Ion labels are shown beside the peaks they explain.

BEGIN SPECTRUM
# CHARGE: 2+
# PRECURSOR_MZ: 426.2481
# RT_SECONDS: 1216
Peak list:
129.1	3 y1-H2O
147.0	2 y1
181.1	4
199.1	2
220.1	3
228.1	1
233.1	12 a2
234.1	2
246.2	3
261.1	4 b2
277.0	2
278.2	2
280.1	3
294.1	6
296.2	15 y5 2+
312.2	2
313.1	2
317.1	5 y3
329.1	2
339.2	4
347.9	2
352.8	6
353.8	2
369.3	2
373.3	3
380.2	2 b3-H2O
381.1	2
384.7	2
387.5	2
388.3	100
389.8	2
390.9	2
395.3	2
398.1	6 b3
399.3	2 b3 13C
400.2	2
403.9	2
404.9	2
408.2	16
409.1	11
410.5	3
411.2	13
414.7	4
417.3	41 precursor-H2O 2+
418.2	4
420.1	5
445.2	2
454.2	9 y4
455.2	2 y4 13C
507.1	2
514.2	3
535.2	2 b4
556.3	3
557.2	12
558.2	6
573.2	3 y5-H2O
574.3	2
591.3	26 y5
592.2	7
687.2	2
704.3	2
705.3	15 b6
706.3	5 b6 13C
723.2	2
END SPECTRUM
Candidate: FLHHGIK
Match confidence: confident, 99%
PTMs: none
Molecular formula: C41H62N12O8
Calculated monoisotopic mass: 850.4814 Da
Precursor error: +0.3 ppm
Cleavages seen: 4 of 6
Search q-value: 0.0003

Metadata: The sample under study is from Escherichia coli. Experimental condition: method: C18 nanoLC, Orbitrap Fusion Lumos, positive mode, DDA CID. The proteins were cleaved with trypsin. These are CID spectra. Expect fragment mass errors of up to 0.5 m/z.